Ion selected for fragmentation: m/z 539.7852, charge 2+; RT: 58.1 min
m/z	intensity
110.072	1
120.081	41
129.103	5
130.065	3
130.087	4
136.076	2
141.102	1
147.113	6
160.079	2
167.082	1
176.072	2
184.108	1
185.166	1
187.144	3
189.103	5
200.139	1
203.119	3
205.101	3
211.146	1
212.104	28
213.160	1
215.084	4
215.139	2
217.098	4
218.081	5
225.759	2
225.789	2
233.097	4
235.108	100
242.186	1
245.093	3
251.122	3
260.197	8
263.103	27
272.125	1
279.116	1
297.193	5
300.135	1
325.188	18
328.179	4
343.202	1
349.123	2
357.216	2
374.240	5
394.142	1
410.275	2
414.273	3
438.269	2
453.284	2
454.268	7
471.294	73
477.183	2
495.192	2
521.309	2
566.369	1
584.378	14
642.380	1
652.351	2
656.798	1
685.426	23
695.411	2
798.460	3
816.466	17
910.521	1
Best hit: N[Deamidated]FMTLPNIK
Conf.: confident
Alternatives: none
Molecular formula: C49H79N11O14S | Calculated mass: 1077.5529 Da | Stretches of unproven order: N1-F2
Ion assignments:
immonium F	120.081
y_1-H2O	129.103
y_1-NH3	130.087
y_1	147.113
internal PN-CO	184.108
internal TL-CO	187.144
internal MT-CO	205.101
internal LP	211.146
internal PN	212.104
internal MT-H2O	215.084
internal TL	215.139
internal MT	233.097
a_2	235.108
y_2-H2O	242.186
b_2-H2O	245.093
internal FM-CO	251.122
y_2	260.197
b_2	263.103
internal FM	279.116
internal LPN	325.188
y_3-NH3	357.216
y_3	374.240
b_3	394.142
internal LPNI	438.269
y_4-H2O	453.284
y_4-NH3	454.268
y_4	471.294
b_4-H2O	477.183
b_4	495.192
y_5	584.378
y_6	685.426
y_7-H2O	798.460
y_7	816.466

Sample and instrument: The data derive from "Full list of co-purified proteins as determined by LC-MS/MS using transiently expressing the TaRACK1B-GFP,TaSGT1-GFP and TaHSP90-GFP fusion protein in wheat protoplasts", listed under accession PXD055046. Species sampled: Triticum aestivum. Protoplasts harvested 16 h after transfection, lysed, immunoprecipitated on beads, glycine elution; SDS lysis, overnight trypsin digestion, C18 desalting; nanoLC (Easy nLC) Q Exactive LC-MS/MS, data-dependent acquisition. Conditions of this sample: material: protoplasts; genotype: transient expression of TaSGT1-GFP; treatment: bait TaSGT1-GFP; time: 16 h after transfection; extract: immunoprecipitation eluate. Digestion was done with trypsin. Peptides were fragmented with HCD.